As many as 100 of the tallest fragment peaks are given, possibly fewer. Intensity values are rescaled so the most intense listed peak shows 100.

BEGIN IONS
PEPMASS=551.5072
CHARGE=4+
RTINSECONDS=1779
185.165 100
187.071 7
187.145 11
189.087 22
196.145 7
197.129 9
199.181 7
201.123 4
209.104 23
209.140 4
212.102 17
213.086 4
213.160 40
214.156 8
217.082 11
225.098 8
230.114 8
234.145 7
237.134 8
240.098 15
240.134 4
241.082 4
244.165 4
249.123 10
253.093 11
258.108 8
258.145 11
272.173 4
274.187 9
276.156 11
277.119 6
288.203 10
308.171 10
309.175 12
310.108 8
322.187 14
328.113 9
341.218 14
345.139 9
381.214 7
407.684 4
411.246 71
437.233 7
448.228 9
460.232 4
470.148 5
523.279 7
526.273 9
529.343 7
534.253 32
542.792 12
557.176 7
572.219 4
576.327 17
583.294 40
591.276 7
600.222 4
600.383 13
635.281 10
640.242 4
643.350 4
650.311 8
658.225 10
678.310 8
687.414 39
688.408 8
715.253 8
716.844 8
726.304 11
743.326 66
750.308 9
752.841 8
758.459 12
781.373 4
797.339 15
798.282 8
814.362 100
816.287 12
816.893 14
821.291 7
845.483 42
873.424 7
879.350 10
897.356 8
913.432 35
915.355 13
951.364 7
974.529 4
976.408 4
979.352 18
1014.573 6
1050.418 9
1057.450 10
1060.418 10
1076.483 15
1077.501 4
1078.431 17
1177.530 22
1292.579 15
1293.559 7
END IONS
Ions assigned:
274.19 y2 +VR
411.25 y3 +H
526.27 y4 +D
583.29 y5 +G
743.33 y6 +C(cam)
814.36 y7 +A
407.68 y7^2+
913.43 y8 +V
1177.53 y10 +TY
1292.58 y11 +D
213.16 b2 +LV
726.30 y6-NH3
797.34 y7-NH3
185.17 a2
189.09 internal DT-CO
209.14 internal HV-CO
217.08 internal DT
225.10 internal SH
237.13 internal HV
240.13 internal VGT-H2O
253.09 internal HD
258.15 internal VGT
470.15 internal C(cam)GDH
Plausible peptides:
1. LVVGTC(cam)GSHDTYVAC(cam)GDHVR (confident, 99%)
Monoisotopic mass: 2201.9946 Da; Matched intensity: 45%; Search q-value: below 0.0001; Protein match: Adenosine kinase (LMXM_33_3600, E9B5E9); Position in protein: 287-306; Species: Leishmania mexicana; Observed mass: 2202.000 Da
Further peaks fit a co-eluting peptide: QESASAQLLR (2+, m/z 551.80): b2 258.11, y2 288.20, b3 345.14, y4 529.34, y5 600.38, y6 687.41, y8 845.48, y9 974.53

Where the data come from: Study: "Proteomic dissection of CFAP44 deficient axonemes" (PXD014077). Source organism: Leishmania mexicana MHOM/GT/2001/U1103. Sample details: strain: MHOM/GT/2001/U1103 Cas9 T7; material: flagellar skeletons (axonemes) of promastigotes; genotype: parental (Cas9 T7); extract: detergent- and salt-insoluble flagellar skeleton fraction. For digestion, trypsin was used. Instrument and fragmentation method: Q Exactive, HCD.